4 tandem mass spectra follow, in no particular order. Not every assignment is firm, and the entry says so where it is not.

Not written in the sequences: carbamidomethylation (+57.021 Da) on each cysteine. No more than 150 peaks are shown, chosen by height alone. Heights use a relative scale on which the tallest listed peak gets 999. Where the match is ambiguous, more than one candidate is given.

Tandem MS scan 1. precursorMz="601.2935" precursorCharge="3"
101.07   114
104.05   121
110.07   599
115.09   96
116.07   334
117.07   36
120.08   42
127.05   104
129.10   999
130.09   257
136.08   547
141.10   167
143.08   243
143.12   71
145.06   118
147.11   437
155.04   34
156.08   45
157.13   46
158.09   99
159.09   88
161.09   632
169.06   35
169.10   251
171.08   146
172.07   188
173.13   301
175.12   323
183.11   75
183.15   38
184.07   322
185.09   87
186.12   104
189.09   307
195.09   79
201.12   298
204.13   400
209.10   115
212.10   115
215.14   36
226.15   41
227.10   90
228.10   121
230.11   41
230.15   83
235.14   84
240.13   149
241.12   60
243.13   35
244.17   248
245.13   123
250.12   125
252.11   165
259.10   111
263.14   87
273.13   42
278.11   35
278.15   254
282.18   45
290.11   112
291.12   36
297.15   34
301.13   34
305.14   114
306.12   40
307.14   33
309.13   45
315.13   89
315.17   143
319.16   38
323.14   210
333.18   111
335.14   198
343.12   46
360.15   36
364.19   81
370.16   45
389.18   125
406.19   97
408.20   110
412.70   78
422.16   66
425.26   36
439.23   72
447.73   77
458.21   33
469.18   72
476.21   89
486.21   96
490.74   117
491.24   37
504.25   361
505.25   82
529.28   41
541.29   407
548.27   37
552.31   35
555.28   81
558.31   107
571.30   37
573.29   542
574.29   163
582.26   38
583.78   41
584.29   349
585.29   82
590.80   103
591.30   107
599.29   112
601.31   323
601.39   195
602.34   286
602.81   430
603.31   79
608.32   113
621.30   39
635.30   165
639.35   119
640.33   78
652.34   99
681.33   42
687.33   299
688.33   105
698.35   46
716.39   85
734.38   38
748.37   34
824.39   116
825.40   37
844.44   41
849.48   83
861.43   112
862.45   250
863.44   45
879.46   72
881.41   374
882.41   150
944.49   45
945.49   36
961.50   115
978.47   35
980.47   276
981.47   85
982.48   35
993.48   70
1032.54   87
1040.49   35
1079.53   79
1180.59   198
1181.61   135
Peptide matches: {"TSGNYVTVVGHNPE[Methyl]EGK": "good"}
PTMs: methylation on E14
Precursor mass error: -3.1 ppm
Matched intensity: 41%
From protein: 60S ribosomal protein L2 (NCU00413, Q7RVQ9)
Fragment annotation: y1-H2O+ = 129.10, a2+ = 161.09, imm H = 110.07, imm Y = 136.08, y5+ = 573.29, y1+ = 147.11, y2+ = 204.13, y8+ = 881.41, b2+ = 189.09, y6+ = 687.33, y9+ = 980.47, y1-NH3+ = 130.09, y11+ = 1180.59, int. GNY = 335.14, y5+ 13C = 574.29, y8+ 13C = 882.41, b2-H2O+ = 171.08, y3-H2O+ = 315.17, b3-H2O+ = 228.10, y9++ = 490.74, y7+ = 824.39, y3+ = 333.18, int. SGN = 259.10, int. VGHN = 408.20, y11++ 13C = 591.30, y6+ 13C = 688.33, y2-H2O+ = 186.12, y11++ = 590.80, y9+ 13C = 981.47, int. YVT = 364.19, y5-H2O+ = 555.28, y7++ = 412.70, y12++ = 640.33, int. SGNY = 422.16, b4-NH3+ = 343.12, int. PE[Methyl]E = 370.16, int. GHN = 309.13, y9++ 13C = 491.24, b4+ = 360.15, y9+ 13C2 = 982.48

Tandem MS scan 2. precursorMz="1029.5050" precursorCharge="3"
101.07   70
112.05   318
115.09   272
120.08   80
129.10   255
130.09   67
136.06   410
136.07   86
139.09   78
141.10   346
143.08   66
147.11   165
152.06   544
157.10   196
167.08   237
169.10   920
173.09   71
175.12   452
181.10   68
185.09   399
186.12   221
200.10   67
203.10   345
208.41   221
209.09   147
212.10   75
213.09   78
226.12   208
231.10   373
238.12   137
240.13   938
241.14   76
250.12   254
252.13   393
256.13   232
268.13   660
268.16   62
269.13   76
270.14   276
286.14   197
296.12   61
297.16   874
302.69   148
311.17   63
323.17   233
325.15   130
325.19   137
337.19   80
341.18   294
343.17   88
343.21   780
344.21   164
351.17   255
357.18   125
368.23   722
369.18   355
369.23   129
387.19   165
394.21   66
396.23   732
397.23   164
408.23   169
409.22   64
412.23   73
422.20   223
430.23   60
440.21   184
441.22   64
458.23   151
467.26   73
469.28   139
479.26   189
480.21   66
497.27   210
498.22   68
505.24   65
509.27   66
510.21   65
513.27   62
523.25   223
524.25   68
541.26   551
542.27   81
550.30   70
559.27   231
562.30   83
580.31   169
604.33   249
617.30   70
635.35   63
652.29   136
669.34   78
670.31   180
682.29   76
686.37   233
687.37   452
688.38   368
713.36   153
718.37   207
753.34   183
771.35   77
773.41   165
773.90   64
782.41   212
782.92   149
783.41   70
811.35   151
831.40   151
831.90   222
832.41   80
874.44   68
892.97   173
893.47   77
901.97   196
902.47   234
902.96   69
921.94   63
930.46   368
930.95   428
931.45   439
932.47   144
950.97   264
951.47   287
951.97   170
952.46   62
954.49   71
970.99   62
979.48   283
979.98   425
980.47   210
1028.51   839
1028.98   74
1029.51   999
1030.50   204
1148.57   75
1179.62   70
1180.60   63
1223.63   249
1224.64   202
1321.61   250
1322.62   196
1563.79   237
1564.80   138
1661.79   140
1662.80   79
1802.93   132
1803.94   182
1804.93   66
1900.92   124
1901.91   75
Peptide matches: {"TEPSTTATPAAGVPAAPATAPAVKDEATS[Phospho]PAR picked at isotope +2": "good"}
PTMs: phosphorylation on S29
Matched intensity: 41%
From protein: Formin binding protein (NCU03062, Q7SD01)
Fragment annotation: int. PAA = 240.13, int. PAAG = 297.16, y3+ = 343.21, int. PAAGV = 396.23, int. PST-H2O = 268.13, y1+ = 175.12, int. ATP-H2O = 252.13, b2+ = 231.10, a2+ = 203.10, int. ATPA = 341.18, y19++ 13C = 951.47, int. ATP = 270.14, y19++ = 950.97, y12+ = 1321.61, y12-H3PO4+ = 1223.63, y16-H3PO4+ = 1563.79, y19-H3PO4++ 13C = 902.47, int. PSTTAT = 559.27, y16++ 13C = 831.90, y16-H3PO4++ = 782.41, y12-H3PO4+ 13C = 1224.64, int. PST = 286.14, y19-H3PO4++ = 901.97, y12+ 13C = 1322.62, y19-H3PO4+ 13C = 1803.94, b7-H2O+ = 670.31, y19++ 13C2 = 951.97, int. PAAPA = 408.23, int. PSTT = 387.19, int. PAAGV 13C = 397.23, y3+ 13C = 344.21, y7-H3PO4+ = 713.36, y16++ = 831.40, y7+ = 811.35, int. PSTTA = 458.23, y16+ = 1661.79, y16-H3PO4+ 13C = 1564.80, int. AGVP = 325.19, y19-H3PO4+ = 1802.93, y7-H3PO4++ = 357.18, y19+ = 1900.92, y16++ 13C2 = 832.41, int. PAAP = 337.19, y16+ 13C = 1662.80, b2-H2O+ = 213.09, b8-H2O+ = 771.35, y6+ = 682.29, int. PAA 13C = 241.14, int. PST-H2O 13C = 269.13, y24++ = 1148.57, y19+ 13C = 1901.91, y4-H3PO4+ = 412.23, b5-H2O+ = 498.22, int. AAG = 200.10, int. PAAPAT = 509.27, y4+ = 510.21, int. AAPA = 311.17, y5-H3PO4+ = 513.27, y19++ 13C3 = 952.46

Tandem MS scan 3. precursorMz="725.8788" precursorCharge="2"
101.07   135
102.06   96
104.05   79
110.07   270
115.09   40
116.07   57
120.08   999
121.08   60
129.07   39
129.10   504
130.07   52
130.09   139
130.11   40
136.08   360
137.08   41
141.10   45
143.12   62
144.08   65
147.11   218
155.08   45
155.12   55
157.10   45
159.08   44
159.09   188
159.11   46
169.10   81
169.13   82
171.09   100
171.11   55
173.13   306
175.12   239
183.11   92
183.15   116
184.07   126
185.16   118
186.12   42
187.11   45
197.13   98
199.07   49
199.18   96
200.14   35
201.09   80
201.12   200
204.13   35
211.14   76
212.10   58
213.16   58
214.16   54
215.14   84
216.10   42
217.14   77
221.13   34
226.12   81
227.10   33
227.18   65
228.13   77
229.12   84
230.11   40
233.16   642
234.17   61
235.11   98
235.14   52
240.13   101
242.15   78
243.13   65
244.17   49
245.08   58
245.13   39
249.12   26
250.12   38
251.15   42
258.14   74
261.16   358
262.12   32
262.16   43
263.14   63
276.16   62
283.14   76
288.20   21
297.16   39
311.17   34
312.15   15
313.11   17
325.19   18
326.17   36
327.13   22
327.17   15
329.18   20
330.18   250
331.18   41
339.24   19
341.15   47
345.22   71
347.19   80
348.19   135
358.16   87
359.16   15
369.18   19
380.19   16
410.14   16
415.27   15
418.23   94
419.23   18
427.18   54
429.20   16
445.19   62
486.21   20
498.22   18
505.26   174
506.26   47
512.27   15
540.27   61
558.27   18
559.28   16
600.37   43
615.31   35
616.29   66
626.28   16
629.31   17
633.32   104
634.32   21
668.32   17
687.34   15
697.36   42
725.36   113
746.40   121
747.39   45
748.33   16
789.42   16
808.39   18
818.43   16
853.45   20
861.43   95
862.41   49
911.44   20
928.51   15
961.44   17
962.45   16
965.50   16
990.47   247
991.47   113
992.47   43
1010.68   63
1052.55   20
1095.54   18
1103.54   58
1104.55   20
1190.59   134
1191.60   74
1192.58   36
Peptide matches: none found

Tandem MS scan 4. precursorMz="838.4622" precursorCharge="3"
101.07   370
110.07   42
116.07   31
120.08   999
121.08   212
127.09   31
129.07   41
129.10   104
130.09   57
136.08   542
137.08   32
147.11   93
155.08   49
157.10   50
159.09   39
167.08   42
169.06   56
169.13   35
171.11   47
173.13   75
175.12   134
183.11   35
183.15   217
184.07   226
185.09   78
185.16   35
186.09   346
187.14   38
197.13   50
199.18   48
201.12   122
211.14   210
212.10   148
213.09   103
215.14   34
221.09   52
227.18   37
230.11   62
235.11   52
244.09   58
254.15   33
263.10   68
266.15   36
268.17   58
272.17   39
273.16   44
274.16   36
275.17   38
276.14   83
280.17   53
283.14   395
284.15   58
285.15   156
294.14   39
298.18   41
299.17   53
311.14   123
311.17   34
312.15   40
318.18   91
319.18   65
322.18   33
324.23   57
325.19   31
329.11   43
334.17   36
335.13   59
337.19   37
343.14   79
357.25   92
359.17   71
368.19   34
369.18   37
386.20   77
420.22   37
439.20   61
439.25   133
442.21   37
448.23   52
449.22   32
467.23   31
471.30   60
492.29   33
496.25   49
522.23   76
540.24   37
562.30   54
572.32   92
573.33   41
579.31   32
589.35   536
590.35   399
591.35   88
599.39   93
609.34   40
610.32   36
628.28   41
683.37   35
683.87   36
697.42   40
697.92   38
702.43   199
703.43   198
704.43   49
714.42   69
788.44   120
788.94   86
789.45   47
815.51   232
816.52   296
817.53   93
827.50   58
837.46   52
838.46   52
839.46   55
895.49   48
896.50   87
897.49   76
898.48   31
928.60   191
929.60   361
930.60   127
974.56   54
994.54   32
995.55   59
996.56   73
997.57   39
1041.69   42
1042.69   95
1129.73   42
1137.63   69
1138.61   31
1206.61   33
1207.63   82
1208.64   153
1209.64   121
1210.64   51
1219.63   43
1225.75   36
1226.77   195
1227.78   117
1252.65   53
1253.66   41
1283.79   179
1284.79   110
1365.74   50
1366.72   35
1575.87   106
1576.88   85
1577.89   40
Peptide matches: {"YFQTVGQIPILDYFLDKNPIK picked at isotope +1": "good"}
PTMs: none
Matched intensity: 34%
From protein: Benzoate 4-monooxygenase cytochrome P450 (NCU06327, V5IQ66)
Fragment annotation: imm F = 120.08, imm Y = 136.08, a2+ = 283.14, imm Q = 101.07, imm F 13C = 121.08, int. VGQ = 285.15, int. PILD = 439.25, b2+ = 311.14, y13++ = 788.44, y13+ = 1575.87, y1-H2O+ = 129.10, y5+ = 599.39, y1+ = 147.11, y3+ = 357.25, y13++ 13C = 788.94, y13+ 13C = 1576.88, int. QTVG = 386.20, b4-H2O+ = 522.23, y9+ = 1137.63, y6+ = 714.42, b3+ = 439.20, y4+ = 471.30, y7+ = 827.50, a2+ 13C = 284.15, y1-NH3+ = 130.09, int. IPI = 324.23, y8+ = 974.56, int. GQI = 299.17, y10+ = 1252.65, y11+ = 1365.74, y13++ 13C2 = 789.45, y10+ 13C = 1253.66, y13+ 13C2 = 1577.89, b4+ = 540.24, y11++ 13C = 683.87, y11++ = 683.37, imm Y 13C = 137.08, int. NPI = 325.19

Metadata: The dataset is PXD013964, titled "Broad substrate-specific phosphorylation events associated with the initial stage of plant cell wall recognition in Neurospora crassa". Biological source: Neurospora crassa. Protease: trypsin. The instrument in this experiment was Q Exactive.